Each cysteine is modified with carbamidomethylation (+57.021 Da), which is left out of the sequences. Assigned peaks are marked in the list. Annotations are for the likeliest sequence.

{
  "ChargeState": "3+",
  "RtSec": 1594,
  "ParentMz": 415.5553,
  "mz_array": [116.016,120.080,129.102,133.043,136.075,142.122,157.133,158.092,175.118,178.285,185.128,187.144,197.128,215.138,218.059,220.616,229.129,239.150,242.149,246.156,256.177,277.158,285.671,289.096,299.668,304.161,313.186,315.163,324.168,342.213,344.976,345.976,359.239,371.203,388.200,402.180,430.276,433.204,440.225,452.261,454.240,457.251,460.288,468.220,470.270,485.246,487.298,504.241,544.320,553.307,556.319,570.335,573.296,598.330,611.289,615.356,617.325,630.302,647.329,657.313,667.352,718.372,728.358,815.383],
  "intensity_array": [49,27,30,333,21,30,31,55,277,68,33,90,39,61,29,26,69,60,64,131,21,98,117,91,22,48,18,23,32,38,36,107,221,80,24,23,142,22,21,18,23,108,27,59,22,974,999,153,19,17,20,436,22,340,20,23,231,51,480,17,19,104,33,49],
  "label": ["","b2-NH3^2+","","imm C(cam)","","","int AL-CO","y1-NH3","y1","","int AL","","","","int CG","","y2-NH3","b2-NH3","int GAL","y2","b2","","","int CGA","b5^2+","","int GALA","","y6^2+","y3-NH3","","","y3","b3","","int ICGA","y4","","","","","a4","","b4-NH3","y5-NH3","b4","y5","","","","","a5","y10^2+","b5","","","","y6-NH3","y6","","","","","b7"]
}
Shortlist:
1. VRDNICGALAR (confident)
Modified residues: only the fixed ones; Theoretical neutral mass: 1243.6455 Da; Explained intensity: 77%; Cleavages seen: 10 of 10; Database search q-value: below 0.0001; Precursor neutral mass: 1243.644 Da

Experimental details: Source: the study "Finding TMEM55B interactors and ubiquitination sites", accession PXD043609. The sample was taken from Homo sapiens. Conditions of this sample: strain: U2OS; material: cells; genotype: overexpression of TMEM55B-GFP; extract: GFP immunoprecipitation, gel bands. The digesting enzyme was trypsin. For these measurements the instrument was Orbitrap Fusion Lumos and fragmentation was done by HCD.